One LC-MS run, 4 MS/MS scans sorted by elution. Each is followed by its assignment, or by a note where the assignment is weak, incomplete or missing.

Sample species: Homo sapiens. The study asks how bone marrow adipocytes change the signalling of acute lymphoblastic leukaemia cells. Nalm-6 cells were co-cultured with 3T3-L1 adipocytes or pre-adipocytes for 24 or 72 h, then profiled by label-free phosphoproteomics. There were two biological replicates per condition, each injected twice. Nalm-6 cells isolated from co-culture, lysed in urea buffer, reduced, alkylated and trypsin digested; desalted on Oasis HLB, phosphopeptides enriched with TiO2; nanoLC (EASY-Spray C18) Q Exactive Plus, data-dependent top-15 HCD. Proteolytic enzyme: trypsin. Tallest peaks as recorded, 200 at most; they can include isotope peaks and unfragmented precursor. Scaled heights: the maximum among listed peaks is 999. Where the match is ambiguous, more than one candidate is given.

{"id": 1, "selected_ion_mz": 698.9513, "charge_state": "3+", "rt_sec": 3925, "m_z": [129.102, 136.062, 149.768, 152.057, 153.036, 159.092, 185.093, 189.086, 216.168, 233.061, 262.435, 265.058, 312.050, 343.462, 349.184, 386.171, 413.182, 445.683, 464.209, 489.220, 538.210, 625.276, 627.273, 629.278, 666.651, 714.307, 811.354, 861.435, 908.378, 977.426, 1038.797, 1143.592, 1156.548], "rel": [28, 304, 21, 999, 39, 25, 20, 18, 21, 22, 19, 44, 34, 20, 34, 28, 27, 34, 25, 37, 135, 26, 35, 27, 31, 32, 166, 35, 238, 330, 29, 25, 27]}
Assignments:
y_3: 349.184
y_4: 464.209
y_5: 627.273
y_6: 714.307
y_7: 811.354
y_9^2+: 538.210
y_9-H3PO4: 977.426
y_9-H3PO4^2+: 489.220
y_12-H3PO4^2+: 625.276
b_5-H2O: 386.171
imm. W: 159.092
Best hit: GGTTSWGTSGQPS(+79.97)PSYDSSR
Probability: 0.90
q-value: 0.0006 | From protein: Transcription factor 12 (TCF12, Q99081)

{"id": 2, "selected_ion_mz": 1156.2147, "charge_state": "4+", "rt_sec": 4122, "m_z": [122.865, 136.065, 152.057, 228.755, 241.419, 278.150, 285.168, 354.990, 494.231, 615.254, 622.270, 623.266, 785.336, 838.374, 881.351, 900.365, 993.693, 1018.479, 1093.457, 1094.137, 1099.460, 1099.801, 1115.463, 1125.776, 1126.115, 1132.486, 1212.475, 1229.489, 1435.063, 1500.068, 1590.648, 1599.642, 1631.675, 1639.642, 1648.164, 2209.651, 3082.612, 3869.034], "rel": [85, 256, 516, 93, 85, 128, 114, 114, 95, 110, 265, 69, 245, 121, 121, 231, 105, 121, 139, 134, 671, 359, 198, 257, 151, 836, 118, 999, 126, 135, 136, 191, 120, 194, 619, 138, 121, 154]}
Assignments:
y_2: 278.150
y_4: 494.231
y_7: 838.374
y_25^2+: 1500.068
y_28^3+: 1099.460
y_31^3+: 1212.475
b_2: 285.168
b_5: 622.270
b_6: 785.336
b_7: 900.365
b_9: 1115.463
b_10: 1229.489
b_10^2+: 615.254
y_28-H3PO4^2+: 1599.642
y_28-H2O^2+: 1639.642
y_29-H3PO4^2+: 1648.164
y_28^3+ iso1: 1099.801
Best hit: RQS(+79.97)GLYDSQNPPTVNNC(+57.02)AQDRES(+79.97)PDGSYTEEQSQESEMK
Probability: 0.25
Competing matches: RQSGLY(+79.97)DSQNPPTVNNC(+57.02)AQDRES(+79.97)PDGSYTEEQSQESEMK 0.20; RQS(+79.97)GLYDSQNPPTVNNC(+57.02)AQDRESPDGSY(+79.97)TEEQSQESEMK 0.10; RQSGLY(+79.97)DSQNPPTVNNC(+57.02)AQDRESPDGSY(+79.97)TEEQSQESEMK 0.10
Positional isomers that this scan does not fully resolve.

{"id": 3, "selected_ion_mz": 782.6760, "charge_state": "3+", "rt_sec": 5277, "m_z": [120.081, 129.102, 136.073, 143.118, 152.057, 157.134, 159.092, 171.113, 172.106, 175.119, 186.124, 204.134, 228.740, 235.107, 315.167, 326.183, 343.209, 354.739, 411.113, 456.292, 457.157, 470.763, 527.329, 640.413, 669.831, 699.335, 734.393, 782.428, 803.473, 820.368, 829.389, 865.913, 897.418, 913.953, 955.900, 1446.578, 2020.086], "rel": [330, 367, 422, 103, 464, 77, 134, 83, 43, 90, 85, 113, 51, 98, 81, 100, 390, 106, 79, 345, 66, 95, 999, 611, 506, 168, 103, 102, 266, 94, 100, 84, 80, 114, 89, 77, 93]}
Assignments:
y_1: 175.119
y_3: 343.209
y_3^2+: 172.106
y_4: 456.292
y_5: 527.329
y_6: 640.413
y_7: 803.473
y_3-NH3: 326.183
imm. Y: 136.073
imm. W: 159.092
Best hit: WKSEEEVES(+79.97)DDEYLALPAR
Probability: 0.45
Competing matches: WKS(+79.97)EEEVESDDEYLALPAR 0.40
Positional isomers that this scan does not fully resolve.
From protein: Centrosomal protein of 68 kDa (CEP68, Q76N32)

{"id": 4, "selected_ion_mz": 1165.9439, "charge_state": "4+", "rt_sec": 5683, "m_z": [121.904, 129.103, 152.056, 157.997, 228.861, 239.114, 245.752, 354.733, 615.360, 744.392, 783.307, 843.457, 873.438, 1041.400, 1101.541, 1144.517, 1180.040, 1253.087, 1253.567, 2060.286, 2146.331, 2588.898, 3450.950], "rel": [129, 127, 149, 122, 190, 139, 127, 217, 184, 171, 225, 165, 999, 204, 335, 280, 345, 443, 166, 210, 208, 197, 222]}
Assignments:
y_5: 615.360
y_6: 744.392
y_7: 873.438
y_9: 1101.541
b_2: 239.114
y_1-H2O: 129.103
y_21-H3PO4^2+: 1253.087
b_7-H3PO4: 783.307
b_9-H3PO4: 1041.400
Best hit: HTTQMS(+79.97)DEEEDDDGC(+57.02)DLFADS(+79.97)EKEEEDIEDIEENTRPK
Probability: 0.35
Competing matches: HTT(+79.97)QMSDEEEDDDGC(+57.02)DLFADS(+79.97)EKEEEDIEDIEENTRPK 0.25
Positional isomers that this scan does not fully resolve.